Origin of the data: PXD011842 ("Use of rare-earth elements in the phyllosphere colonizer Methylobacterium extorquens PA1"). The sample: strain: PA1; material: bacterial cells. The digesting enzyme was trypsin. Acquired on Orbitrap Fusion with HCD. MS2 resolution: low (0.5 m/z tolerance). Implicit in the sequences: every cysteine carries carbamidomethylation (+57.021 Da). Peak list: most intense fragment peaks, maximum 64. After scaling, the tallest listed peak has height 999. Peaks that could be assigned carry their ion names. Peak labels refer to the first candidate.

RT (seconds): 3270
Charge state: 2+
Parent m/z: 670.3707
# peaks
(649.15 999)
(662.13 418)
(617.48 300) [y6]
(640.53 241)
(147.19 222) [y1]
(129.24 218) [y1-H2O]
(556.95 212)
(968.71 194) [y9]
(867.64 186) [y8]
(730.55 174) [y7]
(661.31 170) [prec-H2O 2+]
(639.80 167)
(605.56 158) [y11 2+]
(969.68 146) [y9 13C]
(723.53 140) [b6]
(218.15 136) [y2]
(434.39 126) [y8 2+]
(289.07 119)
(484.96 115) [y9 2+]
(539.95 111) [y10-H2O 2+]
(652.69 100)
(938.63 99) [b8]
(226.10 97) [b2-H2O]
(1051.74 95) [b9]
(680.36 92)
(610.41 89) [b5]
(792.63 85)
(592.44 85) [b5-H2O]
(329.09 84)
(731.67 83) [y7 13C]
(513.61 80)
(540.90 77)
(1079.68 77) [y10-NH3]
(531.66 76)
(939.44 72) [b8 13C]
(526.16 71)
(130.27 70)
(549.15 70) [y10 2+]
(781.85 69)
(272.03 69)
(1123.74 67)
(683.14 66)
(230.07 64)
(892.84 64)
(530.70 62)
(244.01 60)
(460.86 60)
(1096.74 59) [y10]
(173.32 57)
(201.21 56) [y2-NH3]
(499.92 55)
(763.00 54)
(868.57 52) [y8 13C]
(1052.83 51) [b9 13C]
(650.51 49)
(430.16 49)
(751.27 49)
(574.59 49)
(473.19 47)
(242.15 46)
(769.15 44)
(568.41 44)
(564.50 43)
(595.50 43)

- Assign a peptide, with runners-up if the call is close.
  [Carbamyl]-SLQTHLSQLAAK
Probability: 85%
Close rivals: n/a